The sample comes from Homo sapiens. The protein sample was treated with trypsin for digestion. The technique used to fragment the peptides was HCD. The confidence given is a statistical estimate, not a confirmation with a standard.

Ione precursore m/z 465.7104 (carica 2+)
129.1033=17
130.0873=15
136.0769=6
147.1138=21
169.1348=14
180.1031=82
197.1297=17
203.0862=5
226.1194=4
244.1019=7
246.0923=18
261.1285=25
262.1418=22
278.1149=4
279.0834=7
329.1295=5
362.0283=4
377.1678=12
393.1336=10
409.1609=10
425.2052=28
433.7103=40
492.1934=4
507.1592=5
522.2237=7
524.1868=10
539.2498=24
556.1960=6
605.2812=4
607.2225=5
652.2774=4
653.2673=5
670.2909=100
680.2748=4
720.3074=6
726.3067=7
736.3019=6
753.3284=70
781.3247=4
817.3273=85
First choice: IM[Oxidation]MNYDK
ID confidence: 0.99
Error: +8.1 ppm; Backbone bonds with an ion: 6 of 6; Source protein: Phosphatidylinositol 3-kinase regulatory subunit gamma (PIK3R3, Q92569); Organism: Homo sapiens; Measured neutral mass: 929.406 Da; Residues whose order the peaks leave open: none
Assigned peaks: 670.2909 = y5, 817.3273 = y6, 753.3284 = y6-64, 433.7103 = precursor-64^2+, 425.2052 = y3, 261.1285 = b2, 539.2498 = y4, 262.1418 = y2, 147.1138 = y1, 246.0923 = int MN, 129.1033 = y1-18, 197.1297 = b2-64, 130.0873 = y1-17, 524.1868 = int MNYD, 279.0834 = int M[Oxidation]M, 522.2237 = y4-17, 720.3074 = b6-64, 556.1960 = int M[Oxidation]MNY, 136.0769 = immonium Y, 653.2673 = y5-17, 278.1149 = int NY, 652.2774 = y5-18, 605.2812 = b5-64